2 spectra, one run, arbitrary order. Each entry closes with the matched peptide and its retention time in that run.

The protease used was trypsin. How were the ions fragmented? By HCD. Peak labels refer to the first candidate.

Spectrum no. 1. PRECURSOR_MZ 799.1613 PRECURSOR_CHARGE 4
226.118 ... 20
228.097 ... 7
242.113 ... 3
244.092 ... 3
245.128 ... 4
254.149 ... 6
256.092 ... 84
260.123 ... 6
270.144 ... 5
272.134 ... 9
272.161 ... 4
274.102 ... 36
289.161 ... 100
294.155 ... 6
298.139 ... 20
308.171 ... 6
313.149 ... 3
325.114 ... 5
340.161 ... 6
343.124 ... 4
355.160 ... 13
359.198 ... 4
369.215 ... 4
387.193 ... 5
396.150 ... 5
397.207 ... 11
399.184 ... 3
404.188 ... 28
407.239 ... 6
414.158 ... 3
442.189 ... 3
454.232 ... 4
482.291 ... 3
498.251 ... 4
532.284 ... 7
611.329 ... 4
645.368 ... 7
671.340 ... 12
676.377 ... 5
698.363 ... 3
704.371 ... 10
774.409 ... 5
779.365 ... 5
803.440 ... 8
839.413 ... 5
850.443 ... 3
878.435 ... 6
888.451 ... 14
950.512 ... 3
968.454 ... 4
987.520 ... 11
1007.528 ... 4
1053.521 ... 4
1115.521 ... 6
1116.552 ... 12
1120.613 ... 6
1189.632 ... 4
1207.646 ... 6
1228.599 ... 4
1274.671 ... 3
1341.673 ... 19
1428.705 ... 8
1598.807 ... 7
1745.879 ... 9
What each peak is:
y2 +NR: 289.161
y3 +N(deam): 404.188
y4 +K: 532.284
y5 +L: 645.368
y6 +E: 774.409
y7 +N: 888.451
y8 +V: 987.520
y9 +E: 1116.552
y11 +PQ: 1341.673
y11^2+: 671.340
y12 +S: 1428.705
y14 +GL: 1598.807
y15 +F: 1745.879
b3 +DSA: 274.102
y2-NH3: 272.134
b3-H2O: 256.092
int(PQ): 226.118
int(SAT-H2O): 242.113
int(NE): 244.092
int(SAI-H2O): 254.149
int(SAT): 260.123
int(ATP): 270.144
int(SAI): 272.161
int(GHV): 294.155
int(PAE): 298.139
int(LGH): 308.171
int(SPQ): 313.149
int(PQE): 355.160
int(PAEV): 397.207
int(TPAE): 399.184
int(VLGH): 407.239
int(SPQE): 442.189
int(PQEV): 454.232
Assignment: DSAISATPAEVLGHVFGLSPQEVNELKN(deam)NR
Reliability: strong
Eluted at 67.2 min

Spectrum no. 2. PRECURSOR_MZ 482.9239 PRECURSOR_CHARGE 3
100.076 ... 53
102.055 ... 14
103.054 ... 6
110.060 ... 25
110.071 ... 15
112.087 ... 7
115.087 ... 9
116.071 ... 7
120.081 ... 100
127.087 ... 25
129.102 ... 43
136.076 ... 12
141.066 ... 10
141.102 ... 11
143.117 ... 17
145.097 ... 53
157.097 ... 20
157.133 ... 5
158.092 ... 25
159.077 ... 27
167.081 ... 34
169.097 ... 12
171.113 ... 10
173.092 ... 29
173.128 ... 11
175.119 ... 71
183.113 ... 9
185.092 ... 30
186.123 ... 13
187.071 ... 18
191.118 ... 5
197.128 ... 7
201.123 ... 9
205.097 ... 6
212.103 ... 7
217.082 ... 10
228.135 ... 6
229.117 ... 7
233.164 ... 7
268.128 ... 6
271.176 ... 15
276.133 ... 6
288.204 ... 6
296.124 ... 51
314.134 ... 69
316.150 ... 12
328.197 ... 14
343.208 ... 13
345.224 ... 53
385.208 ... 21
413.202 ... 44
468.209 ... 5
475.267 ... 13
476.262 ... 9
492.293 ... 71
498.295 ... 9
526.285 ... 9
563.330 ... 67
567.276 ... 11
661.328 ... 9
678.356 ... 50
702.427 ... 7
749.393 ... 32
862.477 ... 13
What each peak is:
y1 +R: 175.119
y2 +L: 288.204
y3 +G: 345.224
y4 +F: 492.293
y5 +A: 563.330
y6 +N(deam): 678.356
y7 +A: 749.393
y8 +L: 862.477
b2 +AT: 173.092
y1-NH3: 158.092
y2-NH3: 271.176
y3-NH3: 328.197
y4-NH3: 475.267
y6-NH3: 661.328
b5-H2O: 468.209
b6-H2O: 567.276
a2: 145.097
int(GL-CO): 143.117
int(PS-CO): 157.097
int(AN(deam)-CO): 159.077
int(PS-H2O): 167.081
int(GL): 171.113
int(PS): 185.092
int(AN(deam)): 187.071
int(EV-CO): 201.123
int(FG): 205.097
int(SE): 217.082
int(EV): 229.117
int(AFG): 276.133
int(PSE-H2O): 296.124
int(PSE): 314.134
int(SEV): 316.150
int(PSEV): 413.202
int(PSEVL): 526.285
imm. E: 102.055
imm. R-NH3: 112.087
imm. F: 120.081
Assignment: ATPSEVLAN(deam)AFGLR
Reliability: very strong
Eluted at 50.4 min